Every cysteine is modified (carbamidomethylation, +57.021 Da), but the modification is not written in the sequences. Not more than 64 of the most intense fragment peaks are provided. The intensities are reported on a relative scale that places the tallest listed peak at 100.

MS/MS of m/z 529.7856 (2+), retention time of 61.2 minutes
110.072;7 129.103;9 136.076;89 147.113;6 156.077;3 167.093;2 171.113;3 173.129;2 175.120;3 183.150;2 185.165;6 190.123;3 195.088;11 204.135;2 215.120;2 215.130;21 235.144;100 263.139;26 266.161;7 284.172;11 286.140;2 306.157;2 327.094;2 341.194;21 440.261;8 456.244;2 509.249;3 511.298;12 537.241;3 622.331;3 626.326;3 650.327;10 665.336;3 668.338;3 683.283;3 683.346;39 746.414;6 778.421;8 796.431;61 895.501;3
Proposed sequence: YVIGDAVGHK
Posterior probability: 0.99
Modified residues: none
Theoretical neutral mass: 1057.5556 Da
Cleavages seen: 9 of 9
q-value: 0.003
Stretches of unproven order: none
Fragment assignments:
  110.072 Imm-H
  129.103 y1-H2O
  136.076 Imm-Y
  147.113 y1
  167.093 internal GH-CO
  171.113 internal IG
  195.088 internal GH
  235.144 a2
  263.139 b2
  266.161 y2-H2O
  284.172 y2
  286.140 internal IGD
  341.194 y3
  440.261 y4
  511.298 y5
  626.326 y6
  665.336 y7-H2O
  683.346 y7
  778.421 y8-H2O
  796.431 y8
  895.501 y9

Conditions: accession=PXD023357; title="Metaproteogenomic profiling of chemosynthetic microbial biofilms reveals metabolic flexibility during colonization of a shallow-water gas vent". Sample details: organism: microbial mat metagenome (Epsilon- and Gammaproteobacteria); material: filamentous microbial biofilm; setting: shallow-water marine gas vent, about 3 m depth; extract: total protein, Laemmli buffer and urea, in-gel trypsin digest; method: label-free nanoLC-MS/MS, C18, Q Exactive HF, data-dependent acquisition. Digestion of the proteins employed trypsin.